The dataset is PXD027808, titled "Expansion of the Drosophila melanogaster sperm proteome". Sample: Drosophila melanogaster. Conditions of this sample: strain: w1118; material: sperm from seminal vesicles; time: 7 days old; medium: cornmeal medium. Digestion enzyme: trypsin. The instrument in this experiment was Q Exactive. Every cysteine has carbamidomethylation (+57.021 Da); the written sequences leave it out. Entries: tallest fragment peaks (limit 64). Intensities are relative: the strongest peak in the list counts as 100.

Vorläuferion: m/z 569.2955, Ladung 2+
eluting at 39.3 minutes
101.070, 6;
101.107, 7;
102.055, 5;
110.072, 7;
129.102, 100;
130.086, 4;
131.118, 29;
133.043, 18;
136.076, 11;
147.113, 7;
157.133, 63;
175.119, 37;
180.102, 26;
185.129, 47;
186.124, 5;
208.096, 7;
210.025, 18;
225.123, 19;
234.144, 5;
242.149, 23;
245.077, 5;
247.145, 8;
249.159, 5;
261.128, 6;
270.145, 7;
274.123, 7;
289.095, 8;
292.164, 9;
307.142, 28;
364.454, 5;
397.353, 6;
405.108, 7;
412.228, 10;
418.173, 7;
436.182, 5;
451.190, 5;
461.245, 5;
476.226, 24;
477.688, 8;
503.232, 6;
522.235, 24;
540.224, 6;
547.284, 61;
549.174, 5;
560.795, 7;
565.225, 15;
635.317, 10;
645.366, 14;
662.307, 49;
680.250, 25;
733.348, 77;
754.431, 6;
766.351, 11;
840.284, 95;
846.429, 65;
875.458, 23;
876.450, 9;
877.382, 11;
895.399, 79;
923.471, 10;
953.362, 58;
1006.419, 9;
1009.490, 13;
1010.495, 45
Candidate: KYIAN[+0.9840]SLGDR
Certainty: firm
Close rivals: none
Elemental formula: C49H80N14O17
Theoretical neutral mass: 1136.5826 Da
Mass error: -5.4 ppm
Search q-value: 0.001
Protein: Male fertility factor kl3 (kl-3, A8Y5B7)
Residues: 3976-3985
Species: Drosophila melanogaster
Measured neutral mass: 1136.576 Da
Ions assigned:
a1: 101.11
imm. Y: 136.08
y1: 175.12
b2: 292.16
y5: 547.28
y6: 662.31
y7: 733.35
y8: 846.43
y9: 1009.49